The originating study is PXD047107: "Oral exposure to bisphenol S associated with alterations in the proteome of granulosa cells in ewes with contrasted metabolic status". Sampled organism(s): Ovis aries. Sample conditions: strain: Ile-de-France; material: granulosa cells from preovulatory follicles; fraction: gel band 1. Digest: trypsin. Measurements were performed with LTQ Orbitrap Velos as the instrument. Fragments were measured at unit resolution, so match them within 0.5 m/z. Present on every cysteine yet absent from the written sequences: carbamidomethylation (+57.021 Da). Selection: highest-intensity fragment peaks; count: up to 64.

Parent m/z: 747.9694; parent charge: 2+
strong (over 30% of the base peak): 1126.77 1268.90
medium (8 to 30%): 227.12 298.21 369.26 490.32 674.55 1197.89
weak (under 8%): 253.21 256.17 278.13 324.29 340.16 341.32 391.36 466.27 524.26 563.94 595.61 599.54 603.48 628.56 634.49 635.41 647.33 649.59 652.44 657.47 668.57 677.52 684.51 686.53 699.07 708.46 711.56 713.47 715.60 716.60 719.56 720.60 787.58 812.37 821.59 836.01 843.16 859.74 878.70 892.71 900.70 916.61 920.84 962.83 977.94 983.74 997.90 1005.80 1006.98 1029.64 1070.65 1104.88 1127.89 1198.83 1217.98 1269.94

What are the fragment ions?
  278.13 y2 +MK
  391.36 y3 +I
  490.32 y4 +V
  603.48 y5 +L
  674.55 y6 +A
  787.58 y7 +L
  916.61 y8 +E
  1029.64 y9 +I
  1126.77 y10 +P
  563.94 y10 2+
  1197.89 y11 +A
  599.54 y11 2+
  1268.90 y12 +A
  227.12 b2 +IL
  298.21 b3 +A
  369.26 b4 +A
  821.59 b8
  892.71 b9 +A
  1005.80 b10 +L
  1104.88 b11 +V
  341.32 a4
  1006.98 b10 iso1
  1127.89 y10 iso1
  1198.83 y11 iso1
  1269.94 y12 iso1

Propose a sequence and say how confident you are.
ILAAPIELALVIMK
Confidence: confident, 99%

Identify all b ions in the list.
b2, b3, b4, b8, b9, b10 and b11.

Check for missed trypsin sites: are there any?
Zero.

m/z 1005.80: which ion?
It is b10 at m/z 1005.80: the first 10 residues (ILAAPIELAL), charge 1+.

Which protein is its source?
UDP-glucose ceramide glucosyltransferase-like 1 (JEQ12_009402, A0A836AN82), residues 333 to 346 (other genes whose proteins hold it: 1).